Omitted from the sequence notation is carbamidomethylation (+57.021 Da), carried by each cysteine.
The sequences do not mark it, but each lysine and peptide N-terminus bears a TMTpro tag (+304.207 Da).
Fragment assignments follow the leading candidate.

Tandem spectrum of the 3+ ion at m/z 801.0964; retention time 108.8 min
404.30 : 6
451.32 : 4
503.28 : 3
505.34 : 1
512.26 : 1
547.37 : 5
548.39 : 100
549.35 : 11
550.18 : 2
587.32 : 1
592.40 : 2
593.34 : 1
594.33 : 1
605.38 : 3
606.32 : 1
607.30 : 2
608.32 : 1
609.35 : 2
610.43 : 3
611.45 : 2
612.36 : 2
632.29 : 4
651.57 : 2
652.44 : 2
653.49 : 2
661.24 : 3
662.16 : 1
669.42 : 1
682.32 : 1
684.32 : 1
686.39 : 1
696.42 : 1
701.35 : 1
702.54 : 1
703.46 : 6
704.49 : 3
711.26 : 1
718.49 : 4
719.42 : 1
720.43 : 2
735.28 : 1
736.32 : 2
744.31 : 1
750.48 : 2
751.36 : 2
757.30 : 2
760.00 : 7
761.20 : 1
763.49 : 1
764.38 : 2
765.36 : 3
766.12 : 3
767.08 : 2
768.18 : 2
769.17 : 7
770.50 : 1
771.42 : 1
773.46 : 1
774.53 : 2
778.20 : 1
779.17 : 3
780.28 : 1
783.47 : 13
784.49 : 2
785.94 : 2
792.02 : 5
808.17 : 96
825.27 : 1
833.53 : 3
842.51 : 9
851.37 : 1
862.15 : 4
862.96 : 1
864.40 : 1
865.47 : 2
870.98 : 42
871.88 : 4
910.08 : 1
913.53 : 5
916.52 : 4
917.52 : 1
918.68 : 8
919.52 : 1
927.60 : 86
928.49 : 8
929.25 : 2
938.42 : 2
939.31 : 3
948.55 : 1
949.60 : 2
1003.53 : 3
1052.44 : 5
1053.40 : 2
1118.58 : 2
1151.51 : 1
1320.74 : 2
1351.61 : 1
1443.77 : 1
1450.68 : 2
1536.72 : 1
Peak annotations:
| m/z | ion |
|---|---|
| 451.32 | y_1 +K |
| 548.39 | y_2 +P |
| 718.49 | y_4 +GI |
| 865.47 | y_5 +F |
| 404.30 | b_1 +V |
| 503.28 | b_2 +V |
| 632.29 | b_3 +E |
| 703.46 | b_4 +A |
| 916.52 | b_6 +VN |
| 1003.53 | b_7 +S |
| 1118.58 | b_8 +D |
| 842.51 | b_13^2+ |
| 870.98 | b_14^2+ +G |
| 927.60 | b_15^2+ +I |
| 760.00 | b_12-H2O^2+ |
| 833.53 | b_13-H2O^2+ |
| 774.53 | a_5 |
| 549.35 | y_2 M+1 |
| 719.42 | y_4 M+1 |
| 917.52 | b_6 M+1 |
Leading candidate: VVEAVNSDSDSEFGIPK
Confidence in the match: very strong
Chemical formula: C93[13C]14H171N21[15N]4O36 | Calculated monoisotopic mass: 2400.2670 Da | Precursor error: +0.2 ppm | Backbone bonds with an ion: 12 of 16 | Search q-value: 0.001 | From protein: DNA topoisomerase 2-beta (TOP2B, Q02880) | Position in protein: 1516-1532 | Taxon: Homo sapiens | Order taken from the database: V5-N6, S9-E12

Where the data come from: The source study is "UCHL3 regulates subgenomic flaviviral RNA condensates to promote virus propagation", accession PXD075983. The sample was taken from Homo sapiens. The digesting enzyme was trypsin. Measured on Q Exactive HF (CID). The fragment scans are low resolution (about ±0.5 m/z).